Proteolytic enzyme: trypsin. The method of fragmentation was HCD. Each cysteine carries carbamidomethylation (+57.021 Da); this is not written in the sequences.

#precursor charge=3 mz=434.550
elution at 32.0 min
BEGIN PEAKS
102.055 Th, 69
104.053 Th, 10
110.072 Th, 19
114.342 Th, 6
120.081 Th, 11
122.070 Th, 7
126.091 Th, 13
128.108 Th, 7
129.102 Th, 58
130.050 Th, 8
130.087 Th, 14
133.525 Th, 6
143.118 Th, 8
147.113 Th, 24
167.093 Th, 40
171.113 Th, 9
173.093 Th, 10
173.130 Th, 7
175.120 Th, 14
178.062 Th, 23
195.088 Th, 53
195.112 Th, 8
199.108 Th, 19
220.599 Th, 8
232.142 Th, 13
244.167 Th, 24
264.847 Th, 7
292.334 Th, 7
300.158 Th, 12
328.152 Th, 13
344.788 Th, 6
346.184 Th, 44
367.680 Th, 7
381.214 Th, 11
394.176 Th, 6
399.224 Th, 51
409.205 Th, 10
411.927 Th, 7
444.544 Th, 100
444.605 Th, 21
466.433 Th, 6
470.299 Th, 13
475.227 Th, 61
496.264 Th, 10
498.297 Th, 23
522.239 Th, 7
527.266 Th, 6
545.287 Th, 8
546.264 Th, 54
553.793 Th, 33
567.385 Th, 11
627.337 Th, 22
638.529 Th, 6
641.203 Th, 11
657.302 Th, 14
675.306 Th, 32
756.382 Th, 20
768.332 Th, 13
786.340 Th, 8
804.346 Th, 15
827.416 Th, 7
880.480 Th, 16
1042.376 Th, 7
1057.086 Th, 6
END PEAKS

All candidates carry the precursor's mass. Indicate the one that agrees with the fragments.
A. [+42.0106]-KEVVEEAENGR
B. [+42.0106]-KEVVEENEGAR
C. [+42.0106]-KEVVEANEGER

A - [+42.0106]-KEVVEEAENGR. b and y ions with a match: 14 for A, 10 for B and 8 for C.

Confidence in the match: high
Peak labels: {"imm(E)": 102.055, "a1+": 143.118, "b1+": 171.113, "y1+": 175.120, "y2+": 232.142, "b2+": 300.158, "y3+": 346.184, "b3-H2O+": 381.214, "b3+": 399.224, "a4+": 470.299, "y4+": 475.227, "b4+": 498.297, "y5+": 546.264, "b5+": 627.337, "y6-H2O+": 657.302, "y6+": 675.306, "b6+": 756.382, "y7-H2O+": 786.340, "y7+": 804.346, "b7+": 827.416}